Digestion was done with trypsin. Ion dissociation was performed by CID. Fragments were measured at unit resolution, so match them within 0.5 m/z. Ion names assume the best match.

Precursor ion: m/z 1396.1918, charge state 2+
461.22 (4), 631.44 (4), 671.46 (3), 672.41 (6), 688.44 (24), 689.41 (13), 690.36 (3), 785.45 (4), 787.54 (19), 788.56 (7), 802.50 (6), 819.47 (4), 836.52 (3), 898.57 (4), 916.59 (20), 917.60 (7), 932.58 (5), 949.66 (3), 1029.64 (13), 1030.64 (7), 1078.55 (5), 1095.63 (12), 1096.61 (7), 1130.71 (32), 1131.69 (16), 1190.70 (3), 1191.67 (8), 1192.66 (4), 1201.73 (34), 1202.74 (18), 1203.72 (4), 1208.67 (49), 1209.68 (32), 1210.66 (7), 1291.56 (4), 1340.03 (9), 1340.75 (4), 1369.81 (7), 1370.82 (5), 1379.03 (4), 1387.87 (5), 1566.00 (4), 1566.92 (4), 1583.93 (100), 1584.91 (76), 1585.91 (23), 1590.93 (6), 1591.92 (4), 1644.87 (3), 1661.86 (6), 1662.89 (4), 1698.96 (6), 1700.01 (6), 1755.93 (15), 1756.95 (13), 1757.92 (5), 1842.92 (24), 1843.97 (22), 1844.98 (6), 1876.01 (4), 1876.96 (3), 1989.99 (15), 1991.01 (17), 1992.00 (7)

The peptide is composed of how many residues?
27 amino acid residues.

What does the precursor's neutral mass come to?
M = (m/z − 1.00728) × 2 = 2790.369 Da.

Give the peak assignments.
| m/z | ion |
|---|---|
| 631.44 | y7+ |
| 688.44 | y8+ |
| 787.54 | y9+ |
| 916.59 | y10+ |
| 1029.64 | y11+ |
| 1130.71 | y12+ |
| 1201.73 | y13+ |
| 1583.93 | y16+ |
| 1698.96 | y17+ |
| 1755.93 | y18+ |
| 1842.92 | y19+ |
| 1989.99 | y20+ |
| 1340.03 | y26++ |
| 689.41 | b6+ |
| 802.50 | b7+ |
| 949.66 | b8+ |
| 1208.67 | b11+ |
| 1590.93 | b14+ |
| 1661.86 | b15+ |
| 1876.01 | b17+ |
| 898.57 | y10-H2O+ |
| 1369.81 | y14-H2O+ |
| 1566.00 | y16-H2O+ |
| 1566.92 | y16-NH3+ |
| 672.41 | b6-NH3+ |
| 785.45 | b7-NH3+ |
| 932.58 | b8-NH3+ |
| 1190.70 | b11-H2O+ |
| 1191.67 | b11-NH3+ |
| 1644.87 | b15-NH3+ |
| 690.36 | b6+ isotope |
| 788.56 | y9+ isotope |
| 917.60 | y10+ isotope |
| 1030.64 | y11+ isotope |
| 1131.69 | y12+ isotope |
| 1192.66 | b11-NH3+ isotope |
| 1202.74 | y13+ isotope |
| 1209.68 | b11+ isotope |
| 1584.91 | y16+ isotope |
| 1591.92 | b14+ isotope |
| 1662.89 | b15+ isotope |
| 1700.01 | y17+ isotope |
| 1756.95 | y18+ isotope |
| 1843.97 | y19+ isotope |
| 1876.96 | b17+ isotope |
| 1991.01 | y20+ isotope |

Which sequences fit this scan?
IPSYNNLFSGDPVWATLEVGGLGGDGR
Match probability: 0.99

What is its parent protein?
Formate acetyltransferase (SAMN02745229_02783, A0A1M5ZWD1, Butyrivibrio fibrisolvens), residues 323 to 349.